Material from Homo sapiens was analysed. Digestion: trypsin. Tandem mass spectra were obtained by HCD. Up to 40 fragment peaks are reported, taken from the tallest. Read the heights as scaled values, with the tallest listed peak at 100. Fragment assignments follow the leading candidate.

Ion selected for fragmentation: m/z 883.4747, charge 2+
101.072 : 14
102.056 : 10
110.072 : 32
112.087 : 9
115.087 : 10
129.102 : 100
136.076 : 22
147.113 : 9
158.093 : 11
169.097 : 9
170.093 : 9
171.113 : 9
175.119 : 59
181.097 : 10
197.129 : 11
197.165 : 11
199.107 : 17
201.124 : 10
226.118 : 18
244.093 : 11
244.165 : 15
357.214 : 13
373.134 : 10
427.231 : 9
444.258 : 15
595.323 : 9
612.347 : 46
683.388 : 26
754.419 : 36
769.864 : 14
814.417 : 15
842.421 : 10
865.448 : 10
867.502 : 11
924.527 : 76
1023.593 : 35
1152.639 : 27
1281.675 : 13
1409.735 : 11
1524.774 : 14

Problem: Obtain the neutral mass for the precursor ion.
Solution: 1764.935 Da, found by subtracting 1.00728 from the m/z and multiplying the difference by 2.

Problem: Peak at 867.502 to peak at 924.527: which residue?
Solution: A difference of 57.025 is observed; it matches glycine (G), residue mass 57.021.

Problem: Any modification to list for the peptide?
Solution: Yes. Mods: deamidation on N3.

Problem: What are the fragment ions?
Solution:
101.072,immonium Q
102.056,immonium E
112.087,immonium R-NH3
158.093,y1-NH3
169.097,internal AP
171.113,internal GL
175.119,y1
181.097,internal PT-H2O
199.107,internal PT
244.093,internal N[Deamidated]Q
357.214,b3
373.134,internal N[Deamidated]QE
427.231,y4-NH3
444.258,y4
595.323,y6-NH3
612.347,y6
683.388,y7
754.419,y8
842.421,b7
867.502,y9
924.527,y10
1023.593,y11
1152.639,y12
1281.675,y13
1409.735,y14
1524.774,y15

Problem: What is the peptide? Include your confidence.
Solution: KIN[Deamidated]QEEVGLAAPAPTAR, near certain, 99%

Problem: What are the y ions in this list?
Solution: y1, y4, y6, y7, y8, y9, y10, y11, y12, y13, y14 and y15.